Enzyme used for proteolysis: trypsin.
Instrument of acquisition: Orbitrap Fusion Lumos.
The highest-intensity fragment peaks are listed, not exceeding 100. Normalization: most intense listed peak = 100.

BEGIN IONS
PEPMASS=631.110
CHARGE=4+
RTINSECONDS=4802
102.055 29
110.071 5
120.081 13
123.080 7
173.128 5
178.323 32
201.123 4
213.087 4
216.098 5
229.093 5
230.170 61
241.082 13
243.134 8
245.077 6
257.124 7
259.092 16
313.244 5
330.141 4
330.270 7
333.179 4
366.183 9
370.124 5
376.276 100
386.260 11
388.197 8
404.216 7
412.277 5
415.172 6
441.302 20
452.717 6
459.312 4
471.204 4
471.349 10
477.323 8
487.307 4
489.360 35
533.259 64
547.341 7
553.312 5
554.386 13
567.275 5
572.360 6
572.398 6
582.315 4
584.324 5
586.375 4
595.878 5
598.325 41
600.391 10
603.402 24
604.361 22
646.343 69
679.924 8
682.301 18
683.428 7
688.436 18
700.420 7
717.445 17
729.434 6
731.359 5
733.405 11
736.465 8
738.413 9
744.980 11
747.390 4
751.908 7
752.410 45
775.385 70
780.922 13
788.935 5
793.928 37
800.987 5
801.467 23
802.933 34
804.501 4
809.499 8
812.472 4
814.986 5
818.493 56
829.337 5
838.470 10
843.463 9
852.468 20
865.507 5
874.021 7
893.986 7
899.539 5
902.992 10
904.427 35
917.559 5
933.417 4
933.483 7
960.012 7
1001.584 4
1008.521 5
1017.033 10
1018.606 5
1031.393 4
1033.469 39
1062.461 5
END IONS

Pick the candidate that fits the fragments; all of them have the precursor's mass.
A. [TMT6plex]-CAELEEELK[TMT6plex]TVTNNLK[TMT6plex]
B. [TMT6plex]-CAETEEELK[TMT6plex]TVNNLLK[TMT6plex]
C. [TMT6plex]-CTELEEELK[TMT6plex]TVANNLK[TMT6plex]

Best fit: A

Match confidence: 99%
Explained peaks: 102.055 imm(E) | 173.128 internal TV-CO | 201.123 internal TV | 216.098 internal TN | 229.093 internal NN | 230.170 tag ion | 241.082 internal EE-H2O | 243.134 internal EL | 259.092 internal EE | 330.141 internal TNN | 333.179 b1 | 376.276 y1 | 404.216 b2 | 441.302 internal K[TMT6plex]T-H2O | 459.312 internal K[TMT6plex]T | 471.349 y2-H2O | 489.360 y2 | 533.259 b3 | 554.386 internal LK[TMT6plex]T-H2O | 572.398 internal LK[TMT6plex]T | 586.375 y3-NH3 | 600.391 internal ELK[TMT6plex] | 603.402 y3 | 646.343 b4 | 679.924 y8-NH3^2 | 688.436 y8^2 | 700.420 y4-NH3 | 717.445 y4 | 729.434 internal EELK[TMT6plex] | 736.465 y9-NH3^2 | 744.980 y9^2 | 747.390 a5 | 752.410 b9^2 | 775.385 b5 | 793.928 b10-H2O^2 | 800.987 y10-NH3^2 | 801.467 y5-NH3 | 802.933 b10^2 | 809.499 y10^2 | 818.493 y5 | 843.463 b11-H2O^2 | 852.468 b11^2 | 865.507 y11-NH3^2 | 874.021 y11^2 | 893.986 b12-H2O^2 | 902.992 b12^2 | 904.427 b6 | 917.559 y6 | 960.012 b13^2 | 1001.584 y7-NH3 | 1008.521 b14-NH3^2 | 1017.033 b14^2 | 1018.606 y7 | 1033.469 b7